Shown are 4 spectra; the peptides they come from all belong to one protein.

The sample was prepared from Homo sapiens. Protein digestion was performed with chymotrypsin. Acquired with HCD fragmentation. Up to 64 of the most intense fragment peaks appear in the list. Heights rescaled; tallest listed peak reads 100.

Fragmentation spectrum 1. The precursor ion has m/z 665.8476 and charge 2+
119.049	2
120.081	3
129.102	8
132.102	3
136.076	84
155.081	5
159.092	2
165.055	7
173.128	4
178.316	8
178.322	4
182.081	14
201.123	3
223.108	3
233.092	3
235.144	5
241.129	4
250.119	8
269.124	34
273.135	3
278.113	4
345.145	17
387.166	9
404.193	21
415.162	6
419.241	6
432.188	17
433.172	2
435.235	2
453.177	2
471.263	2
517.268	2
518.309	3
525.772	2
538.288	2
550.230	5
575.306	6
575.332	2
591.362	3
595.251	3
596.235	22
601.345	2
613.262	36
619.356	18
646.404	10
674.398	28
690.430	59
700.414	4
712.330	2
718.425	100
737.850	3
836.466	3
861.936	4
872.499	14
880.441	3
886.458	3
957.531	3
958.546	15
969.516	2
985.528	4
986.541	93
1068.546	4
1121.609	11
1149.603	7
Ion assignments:
y1 +Y	182.081
y2 +Y	345.145
y5 +PGN	613.262
y6 +V	712.330
y9 +RVT	1068.546
b3 +YVR	419.241
b4 +V	518.309
b5 +T	619.356
b6 +V	718.425
b8 +PG	872.499
b9 +N	986.541
b10 +Y	1149.603
b10(2+)	575.306
y5-NH3	596.235
y9-H2O(2+)	525.772
b5-H2O	601.345
b6-H2O	700.414
b9-NH3	969.516
a2	235.144
a5	591.362
a6	690.430
a9	958.546
a10	1121.609
internal-PG	155.081
internal-VT-CO	173.128
internal-VT	201.123
internal-NY-CO	250.119
internal-PGN	269.124
internal-NY	278.113
internal-PGNY	432.188
imm. Y	136.076
First choice: YVRVTVPGNYY, probable, 90%

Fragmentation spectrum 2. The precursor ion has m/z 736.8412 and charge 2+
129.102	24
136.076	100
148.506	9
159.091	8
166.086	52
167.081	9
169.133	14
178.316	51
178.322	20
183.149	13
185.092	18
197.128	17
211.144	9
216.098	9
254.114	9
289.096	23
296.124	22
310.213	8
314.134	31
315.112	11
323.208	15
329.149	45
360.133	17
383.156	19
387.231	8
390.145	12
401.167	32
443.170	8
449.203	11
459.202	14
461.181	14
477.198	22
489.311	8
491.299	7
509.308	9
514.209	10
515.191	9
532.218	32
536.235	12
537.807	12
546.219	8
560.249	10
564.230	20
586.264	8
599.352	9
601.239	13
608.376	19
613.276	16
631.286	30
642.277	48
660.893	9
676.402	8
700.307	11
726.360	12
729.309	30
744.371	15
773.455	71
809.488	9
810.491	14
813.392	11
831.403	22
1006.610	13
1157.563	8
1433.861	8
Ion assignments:
y1 +F	166.086
y2 +Y	329.149
y5 +PSE	642.277
y6 +S	729.309
b4	461.181
b5 +A	532.218
b6 +V	631.286
b7 +L	744.371
b8 +S	831.403
b3-H2O	315.112
b4-H2O	443.170
b5-H2O	514.209
b5-NH3	515.191
b6-H2O	613.276
b7-H2O	726.360
b8-H2O	813.392
internal-PSE-H2O	296.124
internal-PSE	314.134
internal-C(+57.02)QA	360.133
internal-TC(+57.02)Q	390.145
internal-SPSE	401.167
internal-C(+57.02)QAV	459.202
internal-PSEY	477.198
imm. Y	136.076
First choice: ATC(+57.02)QAVLSPSEYF, confident, 99%

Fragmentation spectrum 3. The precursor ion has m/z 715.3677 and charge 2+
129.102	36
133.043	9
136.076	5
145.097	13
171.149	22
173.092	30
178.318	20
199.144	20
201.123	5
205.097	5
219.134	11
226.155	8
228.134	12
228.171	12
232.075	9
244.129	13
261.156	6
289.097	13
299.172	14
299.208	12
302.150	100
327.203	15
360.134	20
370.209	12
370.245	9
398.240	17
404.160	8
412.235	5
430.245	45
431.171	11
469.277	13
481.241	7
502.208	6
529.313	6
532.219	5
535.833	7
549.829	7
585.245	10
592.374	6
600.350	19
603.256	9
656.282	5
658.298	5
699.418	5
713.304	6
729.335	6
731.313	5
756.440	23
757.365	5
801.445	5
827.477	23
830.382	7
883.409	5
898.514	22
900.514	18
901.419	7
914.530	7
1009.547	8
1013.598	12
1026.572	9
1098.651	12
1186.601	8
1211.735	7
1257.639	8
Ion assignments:
y1 +W	205.097
y2 +P	302.150
y3 +K	430.245
y4 +V	529.313
y5 +A	600.350
y6 +V	699.418
y7 +G	756.440
y8 +A	827.477
y9 +A	898.514
y10 +Q	1026.572
y11 +C(+57.02)	1186.601
y12 +A	1257.639
b2 +TA	173.092
b3 +A	244.129
b4 +C(+57.02)	404.160
b5 +Q	532.219
b6 +A	603.256
b8 +AG	731.313
b9 +V	830.382
b10 +A	901.419
y3-H2O	412.235
y7-NH3(2+)	370.209
y10-NH3	1009.547
b6-H2O	585.245
b7-H2O	656.282
b8-H2O	713.304
b10-H2O	883.409
a2	145.097
internal-KP	226.155
internal-AGV	228.134
internal-VK	228.171
internal-AC(+57.02)	232.075
internal-C(+57.02)Q	289.097
internal-AAGV	299.172
internal-AVK	299.208
internal-GVAV	327.203
internal-AC(+57.02)Q	360.134
internal-AAC(+57.02)Q	431.171
imm. C(cam)	133.043
First choice: TAAC(+57.02)QAAGVAVKPW, confident, 99%

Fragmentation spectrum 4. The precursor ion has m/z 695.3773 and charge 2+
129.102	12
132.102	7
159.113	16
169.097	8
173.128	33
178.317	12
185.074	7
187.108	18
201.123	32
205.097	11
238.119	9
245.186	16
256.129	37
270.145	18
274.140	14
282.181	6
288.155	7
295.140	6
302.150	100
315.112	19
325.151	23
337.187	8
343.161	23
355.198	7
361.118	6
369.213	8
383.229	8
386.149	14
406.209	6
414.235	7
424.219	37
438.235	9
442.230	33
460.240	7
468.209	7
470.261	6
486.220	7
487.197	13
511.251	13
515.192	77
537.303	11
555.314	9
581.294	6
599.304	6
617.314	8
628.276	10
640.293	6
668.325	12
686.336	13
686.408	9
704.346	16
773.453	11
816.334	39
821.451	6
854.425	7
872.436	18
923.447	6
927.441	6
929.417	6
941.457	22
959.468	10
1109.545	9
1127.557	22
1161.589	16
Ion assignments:
y1 +L	132.102
y2 +I	245.186
y7	686.408
b2 +IS	201.123
b3 +S	288.155
b6 +LSE	617.314
b7 +S	704.346
b9 +PA	872.436
b10 +S	959.468
b3-H2O	270.145
b4-H2O	383.229
b5-H2O	470.261
b6-H2O	599.304
b7-H2O	686.336
b9-H2O	854.425
b10-H2O	941.457
b12-H2O	1127.557
a2	173.128
internal-SPA-H2O	238.119
internal-SPA	256.129
internal-SVS	274.140
internal-SPAS	343.161
internal-PASV	355.198
internal-PASVS	442.230
internal-PASVSI	555.314
First choice: ISSLSESPASVSIL, confident, 99%

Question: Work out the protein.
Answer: IgGFc-binding protein (FCGBP, Q9Y6R7).